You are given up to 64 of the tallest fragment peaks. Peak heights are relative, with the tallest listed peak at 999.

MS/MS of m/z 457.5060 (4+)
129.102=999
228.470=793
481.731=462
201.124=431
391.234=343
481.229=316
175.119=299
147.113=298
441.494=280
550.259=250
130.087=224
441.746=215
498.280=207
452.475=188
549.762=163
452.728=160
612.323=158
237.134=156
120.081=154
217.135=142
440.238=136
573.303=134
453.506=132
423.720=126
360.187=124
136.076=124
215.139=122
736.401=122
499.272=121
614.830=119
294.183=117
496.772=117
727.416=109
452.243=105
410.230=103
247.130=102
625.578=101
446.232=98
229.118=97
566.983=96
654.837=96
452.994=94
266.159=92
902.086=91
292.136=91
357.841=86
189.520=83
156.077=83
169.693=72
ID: KDLELHVHQAHKPFK (confidence 0.99)
PTMs: none
Calculated mass: 1825.9951 Da
Error: -0.1 ppm
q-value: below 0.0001
Measured neutral mass: 1825.995 Da
Order not fixed by the main ion series: D2-L5, H8-Q9, A10-H11
Identified fragments: 120.081 Imm-F | 129.102 y1-H2O | 130.087 y1-NH3 | 147.113 y1 | 294.183 y2 | 360.187 b6-NH3 2+ | 391.234 y3 | 410.230 y10 3+ | 496.772 y8 2+ | 566.983 y14 3+ | 614.830 y10 2+ | 654.837 b11 2+ | 727.416 y6 | 736.401 b6

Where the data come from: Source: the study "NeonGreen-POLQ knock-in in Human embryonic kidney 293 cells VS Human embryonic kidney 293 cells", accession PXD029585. The material is from Homo sapiens. The sample: strain: HEK-293T; material: nuclear extract; extract: mNeonGreen-Trap immunoprecipitation. Digestion of the proteins employed trypsin. Fragmentation by HCD; spectra measured on Orbitrap Exploris 480.